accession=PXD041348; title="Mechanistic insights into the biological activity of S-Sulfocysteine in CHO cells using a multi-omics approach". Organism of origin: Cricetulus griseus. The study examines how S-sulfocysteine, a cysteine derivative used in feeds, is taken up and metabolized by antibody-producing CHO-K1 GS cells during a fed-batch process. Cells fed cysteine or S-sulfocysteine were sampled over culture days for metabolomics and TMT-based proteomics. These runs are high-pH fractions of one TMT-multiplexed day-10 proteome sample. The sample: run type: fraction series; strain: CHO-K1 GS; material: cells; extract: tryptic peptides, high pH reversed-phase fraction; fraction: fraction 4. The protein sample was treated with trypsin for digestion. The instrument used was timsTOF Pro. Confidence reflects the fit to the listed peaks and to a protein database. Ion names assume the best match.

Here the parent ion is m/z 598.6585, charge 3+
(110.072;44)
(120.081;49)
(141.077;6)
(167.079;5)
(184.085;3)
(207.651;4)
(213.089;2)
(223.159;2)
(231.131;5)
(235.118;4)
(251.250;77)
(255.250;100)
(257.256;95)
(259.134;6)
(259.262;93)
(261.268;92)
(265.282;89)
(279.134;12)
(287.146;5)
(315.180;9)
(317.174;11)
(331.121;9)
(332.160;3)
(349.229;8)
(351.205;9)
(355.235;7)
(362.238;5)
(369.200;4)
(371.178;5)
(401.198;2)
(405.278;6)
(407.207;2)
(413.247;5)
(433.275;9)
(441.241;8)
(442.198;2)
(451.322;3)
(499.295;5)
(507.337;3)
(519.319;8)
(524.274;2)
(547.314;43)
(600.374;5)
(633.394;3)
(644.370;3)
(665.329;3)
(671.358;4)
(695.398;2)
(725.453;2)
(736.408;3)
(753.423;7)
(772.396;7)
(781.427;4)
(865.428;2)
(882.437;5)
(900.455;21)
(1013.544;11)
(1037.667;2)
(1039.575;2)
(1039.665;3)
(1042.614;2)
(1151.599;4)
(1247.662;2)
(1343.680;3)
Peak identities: 524.27 is y(4) | 671.36 is y(5) | 772.40 is y(6) | 900.46 is y(7) | 1013.54 is y(8) | 1247.66 is y(10) | 362.24 is b(1) | 433.28 is b(2) | 547.31 is b(3) | 644.37 is b(4) | 781.43 is b(5) | 882.44 is y(7)-H2O | 1343.68 is y(11)-H2O | 405.28 is a(2) | 519.32 is a(3) | 110.07 is immonium H | 120.08 is immonium F
Proposed peptide: [TMTpro]-GANPHLQTFTFTR, near certain, 99%
Formula: C75[13C]7H125N21[15N]2O22
Share of listed intensity explained: 23%
Bonds covered: 9 of 12
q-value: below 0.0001
Measured neutral mass: 1792.954 Da
Order not shown by the fragments: T10-R13